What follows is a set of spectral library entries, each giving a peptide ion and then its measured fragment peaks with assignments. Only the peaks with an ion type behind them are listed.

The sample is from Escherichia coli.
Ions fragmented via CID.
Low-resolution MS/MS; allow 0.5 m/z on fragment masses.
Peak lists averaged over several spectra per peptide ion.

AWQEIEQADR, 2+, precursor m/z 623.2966
[230.2,42] a2
[258.1,218] b2
[290.2,177] y2
[361.3,133] y3
[485.9,1000] y8-H2O²⁺
[487.2,194] a4
[489.3,466] y4
[490.4,52] y4 M+1
[494.7,290] y8²⁺
[515.3,307] b4
[516.2,51] b4 M+1
[611.3,65] b5-NH3
[614.3,379] p-H2O²⁺
[731.3,445] y6
[732.2,57] y6 M+1
[757.3,137] b6
[860.4,479] y7
[861.5,86] y7 M+1
[956.4,182] b8
[957.5,37] b8 M+1
[971.5,55] y8-NH3
[988.5,392] y8
[989.4,118] y8 M+1
[1071.5,157] b9
Confidence: confident

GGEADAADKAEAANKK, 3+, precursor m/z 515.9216
[244.1,38] b3
[430.3,188] b5 or y8²⁺
[460.3,49] y4
[478.0,91] y14³⁺
[497.2,228] y15³⁺
[501.3,92] b6
[558.7,309] y11²⁺
[607.5,83] y12-H2O²⁺
[616.4,915] y12²⁺
[651.9,1000] y13²⁺
[660.4,44] y6
[661.4,20] y6 M+1
[716.5,257] y14²⁺
Confidence: confident

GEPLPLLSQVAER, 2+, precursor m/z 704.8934
[284.2,24] b3
[304.1,29] y2
[369.2,50] a4
[375.3,33] y3
[397.1,109] b4
[398.2,15] b4 M+1
[474.2,38] y4
[506.7,344] y9²⁺
[607.2,55] b6
[608.3,21] b6 M+1
[612.0,1000] y11²⁺
[689.3,215] y6
[690.4,52] y6 M+1
[720.4,35] b7
[802.3,92] y7
[807.5,35] b8
[915.6,29] y8
[1012.5,991] y9
[1013.5,362] y9 M+1
[1034.6,23] b10
[1035.5,18] b10 M+1
[1105.6,27] b11
[1106.6,16] b11 M+1
[1222.6,46] y11
[1223.6,20] y11 M+1
Confidence: confident

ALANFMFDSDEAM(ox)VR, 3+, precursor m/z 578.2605
[185.2,62] b2
[274.3,151] y2
[370.3,83] b4
[421.3,405] y3
[422.3,81] y3 M+1
[469.8,292] y8²⁺
[492.3,1000] y4
[493.2,284] y4 M+1
[499.3,119] b5-H2O or b9²⁺
[517.3,347] b5
[518.3,126] b5 M+1
[543.3,553] y9²⁺
[608.9,368] y10²⁺
[612.4,158] b11-H2O²⁺
[621.3,655] y5
[622.3,191] y5 M+1
[648.0,621] b12-H2O²⁺
[682.4,102] y11²⁺
[736.3,285] y6
[739.8,329] y12²⁺
[766.0,409] y13-H2O²⁺
[775.1,530] y13²⁺
[780.1,230] b14²⁺
[795.5,216] b7
[796.4,97] b7 M+1
[823.3,184] y7
[938.5,136] y8
[939.6,48] y8 M+1
[1085.4,63] y9
Confidence: confident

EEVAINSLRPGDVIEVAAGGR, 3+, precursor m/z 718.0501
[289.3,61] y3
[340.2,77] b3-H2O
[360.2,107] y4
[431.3,145] y5
[524.2,145] b5-H2O
[525.2,59] b5-H2O M+1
[530.3,115] y6
[570.9,318] y12²⁺
[649.1,299] y13²⁺
[659.4,240] y7
[705.8,256] y14²⁺
[747.6,93] b14²⁺
[749.1,260] y15²⁺
[772.4,97] y8
[773.4,58] y8 M+1
[806.1,1000] y16²⁺
[812.1,59] b15²⁺
[838.4,50] b8-H2O
[852.4,106] b16-H2O²⁺
[861.6,53] b16²⁺
[862.6,351] y17²⁺
[887.9,126] b17-H2O²⁺
[897.1,108] b17²⁺
[898.2,305] y18²⁺
[932.9,82] b18²⁺
[947.6,148] y19²⁺
[986.5,37] y10
[994.6,104] b9-H2O
[1140.5,166] y12
[1141.5,103] y12 M+1
Confidence: confident

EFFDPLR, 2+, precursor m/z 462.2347
[259.0,29] b2-H2O
[324.1,89] y5²⁺
[385.2,1000] y3
[406.1,66] b3-H2O
[453.1,135] p-H2O²⁺
[500.2,273] y4
[501.1,58] y4 M+1
[521.1,481] b4-H2O
[521.9,160] b4-H2O M+1
[647.3,71] y5
[648.2,25] y5 M+1
Confidence: probable